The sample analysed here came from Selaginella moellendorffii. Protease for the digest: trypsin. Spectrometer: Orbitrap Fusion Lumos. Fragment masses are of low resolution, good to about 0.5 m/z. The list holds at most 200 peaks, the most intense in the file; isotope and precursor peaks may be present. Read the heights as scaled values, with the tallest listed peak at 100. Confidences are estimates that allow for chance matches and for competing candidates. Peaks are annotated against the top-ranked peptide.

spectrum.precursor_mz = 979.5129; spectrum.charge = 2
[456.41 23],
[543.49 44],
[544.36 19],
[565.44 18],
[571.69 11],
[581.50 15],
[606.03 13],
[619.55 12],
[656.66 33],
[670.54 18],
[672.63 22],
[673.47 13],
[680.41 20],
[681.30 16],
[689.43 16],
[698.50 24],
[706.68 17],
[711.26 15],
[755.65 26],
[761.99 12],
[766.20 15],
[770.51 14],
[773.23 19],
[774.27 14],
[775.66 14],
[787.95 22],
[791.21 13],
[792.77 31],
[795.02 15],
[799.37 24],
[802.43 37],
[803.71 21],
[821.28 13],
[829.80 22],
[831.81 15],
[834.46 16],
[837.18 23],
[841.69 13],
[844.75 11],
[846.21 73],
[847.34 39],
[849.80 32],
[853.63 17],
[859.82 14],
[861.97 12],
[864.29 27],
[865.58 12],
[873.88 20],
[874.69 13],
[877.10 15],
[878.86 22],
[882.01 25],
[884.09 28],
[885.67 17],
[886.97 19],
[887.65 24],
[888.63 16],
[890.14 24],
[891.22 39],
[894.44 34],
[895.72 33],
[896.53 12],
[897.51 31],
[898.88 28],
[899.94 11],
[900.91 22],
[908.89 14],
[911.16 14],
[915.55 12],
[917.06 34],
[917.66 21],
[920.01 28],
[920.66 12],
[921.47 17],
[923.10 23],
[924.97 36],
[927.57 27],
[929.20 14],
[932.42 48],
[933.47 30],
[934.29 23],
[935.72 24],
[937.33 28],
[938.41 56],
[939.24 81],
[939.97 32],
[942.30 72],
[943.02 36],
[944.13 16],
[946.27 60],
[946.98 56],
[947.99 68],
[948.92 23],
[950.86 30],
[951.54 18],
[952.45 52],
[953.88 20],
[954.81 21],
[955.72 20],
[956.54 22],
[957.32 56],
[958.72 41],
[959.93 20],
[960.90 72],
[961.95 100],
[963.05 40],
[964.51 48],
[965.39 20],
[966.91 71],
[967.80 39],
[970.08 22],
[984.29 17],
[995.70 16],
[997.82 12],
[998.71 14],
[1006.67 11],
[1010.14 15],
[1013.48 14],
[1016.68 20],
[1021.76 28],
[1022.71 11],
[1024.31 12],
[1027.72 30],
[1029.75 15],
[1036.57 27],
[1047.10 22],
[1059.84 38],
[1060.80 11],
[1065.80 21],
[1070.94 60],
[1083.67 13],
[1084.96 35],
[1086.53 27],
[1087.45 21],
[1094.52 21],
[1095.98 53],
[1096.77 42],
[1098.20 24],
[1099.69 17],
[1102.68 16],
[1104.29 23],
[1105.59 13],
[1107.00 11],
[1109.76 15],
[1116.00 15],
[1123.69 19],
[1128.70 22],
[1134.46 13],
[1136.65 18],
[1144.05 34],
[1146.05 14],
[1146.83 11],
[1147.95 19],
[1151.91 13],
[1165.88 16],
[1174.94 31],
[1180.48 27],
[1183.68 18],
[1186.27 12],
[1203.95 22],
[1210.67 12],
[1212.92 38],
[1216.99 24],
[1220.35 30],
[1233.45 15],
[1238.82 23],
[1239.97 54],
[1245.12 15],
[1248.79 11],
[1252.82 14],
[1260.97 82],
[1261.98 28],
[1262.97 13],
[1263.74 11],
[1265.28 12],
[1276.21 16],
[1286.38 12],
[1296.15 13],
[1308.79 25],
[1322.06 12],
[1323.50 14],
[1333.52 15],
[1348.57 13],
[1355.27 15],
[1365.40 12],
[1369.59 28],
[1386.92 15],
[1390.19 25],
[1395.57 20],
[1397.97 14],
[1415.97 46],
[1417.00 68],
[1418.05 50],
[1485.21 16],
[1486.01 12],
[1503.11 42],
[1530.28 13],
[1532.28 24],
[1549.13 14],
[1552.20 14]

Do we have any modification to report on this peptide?
No modification to report.

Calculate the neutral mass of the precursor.
(m/z − 1.00728) × 2 = 1957.011 Da.

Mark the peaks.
{"456.41": "y4", "543.49": "y5", "656.66": "y6", "844.75": "y8", "1059.84": "y11", "1203.95": "y13", "1260.97": "y14", "1417.00": "y16", "698.50": "b9", "755.65": "b10", "1415.97": "b18", "1503.11": "b19", "581.50": "b8-18", "995.70": "b14-18", "544.36": "y5 13C", "1060.80": "y11 13C", "1261.98": "y14 13C", "1418.05": "y16 13C"}

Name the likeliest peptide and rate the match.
{"SAAAGAIGVGGSGGTGMISPALR": "firm"}

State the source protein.
Uncharacterized protein (SELMODRAFT_402546, D8QR09), residues 106 to 128; it is shared, with other genes numbering 1.

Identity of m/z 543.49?
That's y5 at m/z 543.49, in other words the last 5 residues (SPALR), charge 1+.